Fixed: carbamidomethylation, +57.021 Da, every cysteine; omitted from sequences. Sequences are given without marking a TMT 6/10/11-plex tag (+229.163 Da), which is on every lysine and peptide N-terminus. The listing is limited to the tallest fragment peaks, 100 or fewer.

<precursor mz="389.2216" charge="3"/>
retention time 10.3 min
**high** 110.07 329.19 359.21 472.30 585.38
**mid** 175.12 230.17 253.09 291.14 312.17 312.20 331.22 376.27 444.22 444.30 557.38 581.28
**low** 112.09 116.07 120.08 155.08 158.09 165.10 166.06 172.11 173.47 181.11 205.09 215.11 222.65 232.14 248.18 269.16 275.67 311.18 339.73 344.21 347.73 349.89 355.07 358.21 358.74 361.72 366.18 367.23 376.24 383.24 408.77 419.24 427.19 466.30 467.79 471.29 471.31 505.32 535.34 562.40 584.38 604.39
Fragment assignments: 175.12 y1; 232.14 y2; 329.19 y3; 165.10 y3++; 444.22 y4; 581.28 y5; 291.14 y5++; 359.21 b1; 472.30 b2; 585.38 b3; 361.72 b4++; 419.24 b5++; 158.09 y1-NH3; 215.11 y2-NH3; 311.18 y3-H2O; 312.17 y3-NH3; 427.19 y4-NH3; 331.22 a1; 444.30 a2; 557.38 a3; 155.08 internal PG; 253.09 internal HD; 366.18 internal IHD; 110.07 immonium H; 112.09 immonium R-NH3; 230.17 cleaved tag
Likeliest peptide: EIIHDPGR (confidence 99%)
PTMs: only the fixed ones | Chemical formula: C48[13C]4H85N14[15N]O15 | Monoisotopic mass: 1164.6454 Da | Mass error: -2.1 ppm | Share of listed intensity explained: 87% | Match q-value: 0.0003 | Source protein: 60S ribosomal protein L2-like protein (CTHT_0023090, G0S4P8) | Neutral mass: 1164.643 Da | Order not shown by the fragments: none

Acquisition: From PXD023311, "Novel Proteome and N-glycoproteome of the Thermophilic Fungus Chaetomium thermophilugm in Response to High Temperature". The biological source of the sample is Thermochaetoides thermophila. Conditions of this sample: strain: CGMCC 3.17990; material: mycelium; medium: CCM medium; time: 3 days growth; temperature: 30, 50 and 55 °C mixed in one TMT set; fraction: 7. The proteins had been digested by trypsin. Acquisition: HCD on Q Exactive Plus.